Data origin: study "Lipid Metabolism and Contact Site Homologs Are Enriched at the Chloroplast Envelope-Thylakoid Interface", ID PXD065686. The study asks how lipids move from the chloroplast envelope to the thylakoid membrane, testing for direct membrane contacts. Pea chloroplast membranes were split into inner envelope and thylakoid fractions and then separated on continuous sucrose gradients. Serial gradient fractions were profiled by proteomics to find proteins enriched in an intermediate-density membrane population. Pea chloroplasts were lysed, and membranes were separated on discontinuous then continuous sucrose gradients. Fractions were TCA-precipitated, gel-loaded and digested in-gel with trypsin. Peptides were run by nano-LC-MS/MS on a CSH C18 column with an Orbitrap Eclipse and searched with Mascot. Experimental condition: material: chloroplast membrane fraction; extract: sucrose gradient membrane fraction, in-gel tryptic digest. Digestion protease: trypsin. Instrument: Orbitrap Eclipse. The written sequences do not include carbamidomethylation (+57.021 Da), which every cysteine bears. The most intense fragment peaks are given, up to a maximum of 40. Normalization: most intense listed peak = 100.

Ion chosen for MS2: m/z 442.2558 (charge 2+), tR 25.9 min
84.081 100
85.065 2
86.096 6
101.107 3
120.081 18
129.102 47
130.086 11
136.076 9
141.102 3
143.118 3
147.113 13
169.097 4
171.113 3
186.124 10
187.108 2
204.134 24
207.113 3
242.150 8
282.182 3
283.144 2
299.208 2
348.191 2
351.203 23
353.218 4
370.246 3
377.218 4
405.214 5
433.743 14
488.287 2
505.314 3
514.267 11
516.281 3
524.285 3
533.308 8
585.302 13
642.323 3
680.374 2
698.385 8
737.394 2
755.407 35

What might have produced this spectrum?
{"KGLAYFGK": "99%"}

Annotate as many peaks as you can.
147.113 -> y1 | 204.134 -> y2 | 351.203 -> y3 | 514.267 -> y4 | 585.302 -> y5 | 698.385 -> y6 | 755.407 -> y7 | 186.124 -> b2 | 299.208 -> b3 | 370.246 -> b4 | 533.308 -> b5 | 680.374 -> b6 | 737.394 -> b7 | 129.102 -> y1-H2O | 130.086 -> y1-NH3 | 187.108 -> y2-NH3 | 169.097 -> b2-NH3 | 282.182 -> b3-NH3 | 353.218 -> b4-NH3 | 516.281 -> b5-NH3 | 101.107 -> a1 | 505.314 -> a5 | 433.743 -> prec-NH3(2+) | 143.118 -> internal-GL-CO | 171.113 -> internal-GL | 242.150 -> internal-GLA | 348.191 -> internal-LAY | 405.214 -> internal-GLAY | 84.081 -> imm K-NH3 | 86.096 -> imm L/I | 120.081 -> imm F | 136.076 -> imm Y

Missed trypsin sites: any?
1, after K1.